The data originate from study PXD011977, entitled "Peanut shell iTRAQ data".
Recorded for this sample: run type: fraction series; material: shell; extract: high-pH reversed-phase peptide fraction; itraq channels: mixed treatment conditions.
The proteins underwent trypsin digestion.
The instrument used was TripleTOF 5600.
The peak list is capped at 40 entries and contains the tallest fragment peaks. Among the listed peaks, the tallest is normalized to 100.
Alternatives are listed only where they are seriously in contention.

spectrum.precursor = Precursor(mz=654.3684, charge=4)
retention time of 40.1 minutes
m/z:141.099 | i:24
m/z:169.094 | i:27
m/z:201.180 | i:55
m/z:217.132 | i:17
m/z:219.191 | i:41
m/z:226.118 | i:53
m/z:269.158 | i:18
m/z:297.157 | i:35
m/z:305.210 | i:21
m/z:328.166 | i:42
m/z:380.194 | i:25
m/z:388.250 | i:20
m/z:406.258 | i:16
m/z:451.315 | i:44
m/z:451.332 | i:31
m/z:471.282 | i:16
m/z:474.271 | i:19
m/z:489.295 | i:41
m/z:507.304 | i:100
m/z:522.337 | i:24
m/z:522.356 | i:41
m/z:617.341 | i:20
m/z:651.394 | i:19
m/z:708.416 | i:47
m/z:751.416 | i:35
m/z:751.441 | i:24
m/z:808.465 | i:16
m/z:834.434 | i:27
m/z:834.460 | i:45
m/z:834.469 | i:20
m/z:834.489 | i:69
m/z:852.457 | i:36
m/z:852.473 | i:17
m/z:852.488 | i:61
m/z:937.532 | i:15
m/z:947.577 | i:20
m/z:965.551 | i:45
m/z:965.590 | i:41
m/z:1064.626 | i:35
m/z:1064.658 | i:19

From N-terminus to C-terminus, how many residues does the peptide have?
20 residues.

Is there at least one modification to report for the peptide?
Yes, the peptide bears an iTRAQ 8-plex tag on the N-terminus and an iTRAQ 8-plex tag on K20.

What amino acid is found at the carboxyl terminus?
Lysine, symbol K.

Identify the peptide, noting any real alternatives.
[+304.2054]-TTPFTLVVAFPAGATQGEAK[+304.2054]
P(correct): 99%

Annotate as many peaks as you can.
internal-PAG 226.118
internal-PAGA 297.157
whole tag 305.210
b1 406.258
y1 451.315
b2-H2O 489.295
b2 507.304
y2 522.356
y10++ 617.341
y3 651.394
y4 708.416
b5-H2O 834.469
b5 852.473
y6 937.532
b6 965.551
b7 1064.626

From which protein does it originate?
Alpha-xylosidase (Ahy_B05g076405, A0A444Z364), residues 774 to 793.

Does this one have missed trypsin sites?
No missed cleavages.

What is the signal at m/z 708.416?
m/z 708.416 represents y4, namely the last 4 residues (GEAK), charge 1+.

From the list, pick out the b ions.
b1, b2, b5, b6 and b7.